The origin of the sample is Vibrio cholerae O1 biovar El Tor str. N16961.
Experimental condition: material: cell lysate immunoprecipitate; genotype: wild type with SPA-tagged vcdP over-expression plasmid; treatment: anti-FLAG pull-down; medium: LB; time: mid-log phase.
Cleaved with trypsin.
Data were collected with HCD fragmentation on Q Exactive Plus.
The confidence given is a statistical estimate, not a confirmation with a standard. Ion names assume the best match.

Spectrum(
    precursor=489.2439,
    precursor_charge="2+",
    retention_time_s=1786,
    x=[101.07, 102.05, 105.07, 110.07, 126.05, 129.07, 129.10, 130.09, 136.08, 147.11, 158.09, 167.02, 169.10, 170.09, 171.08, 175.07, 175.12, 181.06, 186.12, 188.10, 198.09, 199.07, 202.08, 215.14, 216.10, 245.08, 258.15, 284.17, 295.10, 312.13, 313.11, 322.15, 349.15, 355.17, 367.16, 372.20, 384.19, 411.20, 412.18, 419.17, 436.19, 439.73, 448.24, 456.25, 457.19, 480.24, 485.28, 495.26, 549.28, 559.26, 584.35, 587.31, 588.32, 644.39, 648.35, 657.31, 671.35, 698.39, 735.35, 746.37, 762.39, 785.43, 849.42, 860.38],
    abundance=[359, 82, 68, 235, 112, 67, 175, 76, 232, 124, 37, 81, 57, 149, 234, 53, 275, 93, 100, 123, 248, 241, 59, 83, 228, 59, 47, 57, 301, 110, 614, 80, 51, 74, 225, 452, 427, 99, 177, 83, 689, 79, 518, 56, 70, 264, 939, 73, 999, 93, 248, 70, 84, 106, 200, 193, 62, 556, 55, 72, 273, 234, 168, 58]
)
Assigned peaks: y1 +R = 175.12, y2 +M(ox) = 322.15, y3 +N = 436.19, y4 +L = 549.28, y5 +V = 648.35, y6 +N = 762.39, y7 +S = 849.42, b2 +QS = 216.10, y1-NH3 = 158.09, y2-CH4SO = 258.15, y3-CH4SO = 372.20, y3-NH3 = 419.17, y4-CH4SO = 485.28, y5-CH4SO = 584.35, y6-CH4SO = 698.39, b2-H2O = 198.09, b2-NH3 = 199.07, b3-H2O = 312.13, b3-NH3 = 313.11, b4-H2O = 411.20, b4-NH3 = 412.18, a1 = 101.07, a2 = 188.10, parent-H2O²⁺ = 480.24, SN internal = 202.08
Best hit: QSNVLNM(ox)R, 99%
PTMs: oxidation on M7
Chemical formula: C38H68N14O14S
Bonds covered: 7 of 7
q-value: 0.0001
Precursor neutral mass: 976.473 Da
Residues whose order the peaks leave open: none